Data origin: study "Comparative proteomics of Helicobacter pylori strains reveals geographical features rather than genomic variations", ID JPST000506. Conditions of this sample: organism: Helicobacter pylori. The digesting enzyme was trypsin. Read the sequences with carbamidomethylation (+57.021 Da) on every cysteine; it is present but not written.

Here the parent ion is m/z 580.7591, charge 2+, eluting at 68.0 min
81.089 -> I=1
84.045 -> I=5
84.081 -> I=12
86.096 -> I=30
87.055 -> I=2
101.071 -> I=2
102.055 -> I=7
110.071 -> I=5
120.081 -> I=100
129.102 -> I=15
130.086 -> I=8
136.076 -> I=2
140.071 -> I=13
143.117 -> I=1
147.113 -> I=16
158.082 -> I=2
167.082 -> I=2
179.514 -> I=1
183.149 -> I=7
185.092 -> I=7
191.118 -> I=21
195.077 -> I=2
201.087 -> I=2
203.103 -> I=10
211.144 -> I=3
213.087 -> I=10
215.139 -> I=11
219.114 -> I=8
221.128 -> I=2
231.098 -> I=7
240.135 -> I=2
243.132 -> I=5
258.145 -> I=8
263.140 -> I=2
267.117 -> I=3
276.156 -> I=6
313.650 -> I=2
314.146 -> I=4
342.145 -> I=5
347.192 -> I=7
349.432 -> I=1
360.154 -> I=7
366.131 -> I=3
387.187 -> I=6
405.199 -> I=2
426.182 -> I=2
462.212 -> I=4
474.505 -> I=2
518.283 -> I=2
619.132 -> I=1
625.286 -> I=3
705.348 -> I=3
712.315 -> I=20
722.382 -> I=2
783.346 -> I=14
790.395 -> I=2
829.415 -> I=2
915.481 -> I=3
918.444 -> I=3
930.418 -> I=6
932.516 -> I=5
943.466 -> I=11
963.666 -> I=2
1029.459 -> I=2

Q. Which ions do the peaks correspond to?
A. y1 (147.113), y2 (276.156), y3 (347.192), y4 (462.212), y5 (625.286), y6 (712.315), y7 (783.346), y8 (930.418), b2 (231.098), y1-H2O (129.102), y1-NH3 (130.086), y2-H2O (258.145), b2-H2O (213.087), b3-H2O (360.154), a1 (102.055), a2 (203.103), int FA-CO (191.118), int AE (201.087), int FA (219.114), int SYD (366.131), immonium E-H2O (84.045), immonium K-NH3 (84.081), immonium F (120.081), immonium Y (136.076)

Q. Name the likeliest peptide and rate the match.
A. ETFASYDAEK
How sure: very high

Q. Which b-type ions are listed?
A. b2.

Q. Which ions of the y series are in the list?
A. y1, y2, y3, y4, y5, y6, y7 and y8.